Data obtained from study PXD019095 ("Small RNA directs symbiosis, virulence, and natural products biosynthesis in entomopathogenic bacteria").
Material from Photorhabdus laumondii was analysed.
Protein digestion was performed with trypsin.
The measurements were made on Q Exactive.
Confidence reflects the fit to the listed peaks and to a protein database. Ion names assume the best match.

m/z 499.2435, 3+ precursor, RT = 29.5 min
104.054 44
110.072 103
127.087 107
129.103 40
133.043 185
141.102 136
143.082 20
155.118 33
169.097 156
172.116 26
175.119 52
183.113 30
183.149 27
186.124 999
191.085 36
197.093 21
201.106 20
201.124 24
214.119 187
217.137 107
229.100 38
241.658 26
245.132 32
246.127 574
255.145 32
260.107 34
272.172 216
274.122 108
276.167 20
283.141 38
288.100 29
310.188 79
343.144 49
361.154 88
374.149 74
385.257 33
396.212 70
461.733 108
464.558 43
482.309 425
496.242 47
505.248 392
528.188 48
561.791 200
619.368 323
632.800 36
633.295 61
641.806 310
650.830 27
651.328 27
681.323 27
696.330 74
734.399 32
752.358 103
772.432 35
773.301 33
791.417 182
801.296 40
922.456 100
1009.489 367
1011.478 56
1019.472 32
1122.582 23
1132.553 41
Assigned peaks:
y_1+ 175.119
y_2+ 272.172
y_3+ 385.257
y_4+ 482.309
y_4++ 241.658
y_5+ 619.368
y_5++ 310.188
y_6+ 734.399
y_7+ 791.417
y_7++ 396.212
y_8+ 922.456
y_8++ 461.733
y_9+ 1009.489
y_9++ 505.248
y_10+ 1122.582
y_10++ 561.791
y_11++ 641.806
b_2+ 214.119
b_3+ 374.149
y_2-NH3+ 255.145
y_9-H2O++ 496.242
y_11-H2O++ 632.800
y_11-NH3++ 633.295
b_2-NH3+ 197.093
a_2+ 186.124
internal-IS-H2O 183.113
internal-IS 201.124
internal-C[+57.0215]I-CO 246.127
internal-VC[+57.0215] 260.107
internal-C[+57.0215]I 274.122
internal-C[+57.0215]IS-H2O 343.144
internal-C[+57.0215]IS 361.154
imm M 104.054
imm H 110.072
imm C(cam) 133.043
Interpretation: NVC[+57.0215]ISMGDHPIPR [secure]
Formula: C62H102N20O19S2
Monoisotopic mass: 1494.7072 Da
Precursor mass error: +1.0 ppm
Intensity explained: 80%
Bond coverage: 11 of 12
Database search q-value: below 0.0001
Neutral mass: 1494.709 Da